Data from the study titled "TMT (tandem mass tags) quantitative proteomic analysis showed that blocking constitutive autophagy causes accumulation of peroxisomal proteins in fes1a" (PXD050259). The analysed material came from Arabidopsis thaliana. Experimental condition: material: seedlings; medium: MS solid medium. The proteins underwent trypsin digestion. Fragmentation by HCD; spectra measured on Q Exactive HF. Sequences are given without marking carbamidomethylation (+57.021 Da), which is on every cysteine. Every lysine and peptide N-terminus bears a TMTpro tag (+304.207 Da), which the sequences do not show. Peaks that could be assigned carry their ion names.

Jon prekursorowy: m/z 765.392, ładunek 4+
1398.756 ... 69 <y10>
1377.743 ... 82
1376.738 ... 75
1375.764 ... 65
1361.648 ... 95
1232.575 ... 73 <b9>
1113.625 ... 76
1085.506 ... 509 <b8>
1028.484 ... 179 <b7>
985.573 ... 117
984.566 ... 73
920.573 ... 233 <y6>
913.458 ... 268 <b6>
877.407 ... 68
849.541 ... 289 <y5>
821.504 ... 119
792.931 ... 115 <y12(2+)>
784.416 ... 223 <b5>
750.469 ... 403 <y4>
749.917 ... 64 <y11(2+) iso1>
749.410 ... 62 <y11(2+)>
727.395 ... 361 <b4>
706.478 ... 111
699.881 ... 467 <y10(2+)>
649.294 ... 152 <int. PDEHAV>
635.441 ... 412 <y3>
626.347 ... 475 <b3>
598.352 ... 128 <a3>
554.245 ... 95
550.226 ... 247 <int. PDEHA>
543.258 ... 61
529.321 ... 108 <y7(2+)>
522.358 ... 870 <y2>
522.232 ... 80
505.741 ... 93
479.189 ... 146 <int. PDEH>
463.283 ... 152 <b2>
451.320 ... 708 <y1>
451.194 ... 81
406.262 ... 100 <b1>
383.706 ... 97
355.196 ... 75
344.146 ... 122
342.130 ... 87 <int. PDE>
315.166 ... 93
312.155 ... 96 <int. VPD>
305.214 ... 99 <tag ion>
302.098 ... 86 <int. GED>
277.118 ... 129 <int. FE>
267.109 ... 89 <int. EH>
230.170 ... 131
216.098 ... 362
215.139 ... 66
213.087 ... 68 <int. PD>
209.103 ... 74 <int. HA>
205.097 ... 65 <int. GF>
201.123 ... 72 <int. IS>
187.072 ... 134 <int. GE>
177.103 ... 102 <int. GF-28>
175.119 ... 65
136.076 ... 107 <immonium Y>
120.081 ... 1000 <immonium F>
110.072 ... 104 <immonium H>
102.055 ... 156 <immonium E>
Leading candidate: TGYTGEDGFEISVPDEHAVDLAK [very high]
Molecular formula: C123[13C]14H210N28[15N]4O46 | Calculated monoisotopic mass: 3057.5428 Da | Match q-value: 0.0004 | Precursor neutral mass: 3057.539 Da